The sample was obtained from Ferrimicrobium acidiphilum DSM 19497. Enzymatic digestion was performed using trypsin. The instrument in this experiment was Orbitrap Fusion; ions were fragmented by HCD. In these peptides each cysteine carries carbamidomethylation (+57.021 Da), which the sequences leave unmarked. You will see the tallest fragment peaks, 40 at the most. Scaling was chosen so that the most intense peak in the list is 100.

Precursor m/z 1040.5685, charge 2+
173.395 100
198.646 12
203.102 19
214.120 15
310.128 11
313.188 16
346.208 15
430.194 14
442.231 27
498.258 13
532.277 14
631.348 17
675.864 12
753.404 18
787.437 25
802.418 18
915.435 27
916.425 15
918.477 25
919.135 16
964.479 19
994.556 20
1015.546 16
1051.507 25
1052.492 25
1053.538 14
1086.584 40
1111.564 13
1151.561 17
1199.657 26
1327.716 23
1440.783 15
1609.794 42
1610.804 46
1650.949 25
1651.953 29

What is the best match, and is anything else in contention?
* DKDAPILQIADLGVVADAQK - 99%

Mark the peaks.
QIA internal	313.188
y3	346.208
b4	430.194
y5	532.277
y6	631.348
b13^2+	675.864
b7	753.404
y8	787.437
b9	994.556
y10	1015.546
y11	1086.584
y12	1199.657
y13	1327.716
y14	1440.783
y16	1650.949
y16 isotope	1651.953

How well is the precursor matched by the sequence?
The error is +0.6 ppm, given a calculated m/z of 1040.5679.